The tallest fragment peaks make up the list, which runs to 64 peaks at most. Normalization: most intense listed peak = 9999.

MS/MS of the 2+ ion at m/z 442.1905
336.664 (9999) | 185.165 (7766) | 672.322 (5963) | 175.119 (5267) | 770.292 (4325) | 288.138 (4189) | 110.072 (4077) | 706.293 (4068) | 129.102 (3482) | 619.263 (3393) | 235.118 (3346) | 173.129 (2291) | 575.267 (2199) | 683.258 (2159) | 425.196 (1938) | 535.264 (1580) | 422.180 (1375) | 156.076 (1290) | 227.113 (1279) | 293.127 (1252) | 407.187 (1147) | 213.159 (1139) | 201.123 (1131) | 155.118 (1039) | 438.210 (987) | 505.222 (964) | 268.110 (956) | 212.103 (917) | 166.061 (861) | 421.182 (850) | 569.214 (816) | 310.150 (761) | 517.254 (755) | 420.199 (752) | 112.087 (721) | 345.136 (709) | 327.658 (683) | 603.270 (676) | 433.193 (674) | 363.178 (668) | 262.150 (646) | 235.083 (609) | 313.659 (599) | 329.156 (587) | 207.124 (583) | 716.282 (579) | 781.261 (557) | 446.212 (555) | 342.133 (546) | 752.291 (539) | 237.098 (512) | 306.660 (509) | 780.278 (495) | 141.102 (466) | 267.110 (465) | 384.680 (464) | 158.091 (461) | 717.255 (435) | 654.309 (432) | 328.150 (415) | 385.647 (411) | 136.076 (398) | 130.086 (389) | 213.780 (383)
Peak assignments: y1 +R 175.12, y2 +S 262.15, y3 +C[Carbamidomethyl] 422.18, y4 +M[Oxidation] 569.21, y5 +N 683.26, y5 2+ 342.13, y6 +S 770.29, y6 2+ 385.65, b2 +LS 201.12, y1-NH3 158.09, y5-CH4SO 619.26, y6-CH4SO 706.29, a2 173.13, immonium R-NH3 112.09
Ranked matches:
1. LSNM[Oxidation]C[Carbamidomethyl]SR	secure
Mods: oxidation on M4 and carbamidomethylation on C5
Precursor mass error: -2.6 ppm
Matched intensity: 27%
Organism: Mus musculus
Order not shown by the fragments: none

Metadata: The sample originates from Mus musculus. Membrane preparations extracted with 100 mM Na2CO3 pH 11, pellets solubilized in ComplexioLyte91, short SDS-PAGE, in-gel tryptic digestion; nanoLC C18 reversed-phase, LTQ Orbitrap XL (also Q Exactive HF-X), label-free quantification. Sample details: genotype: wild type; material: kidney; extract: integral membrane fraction (carbonate-extracted); time: adult. Digestion enzyme: trypsin.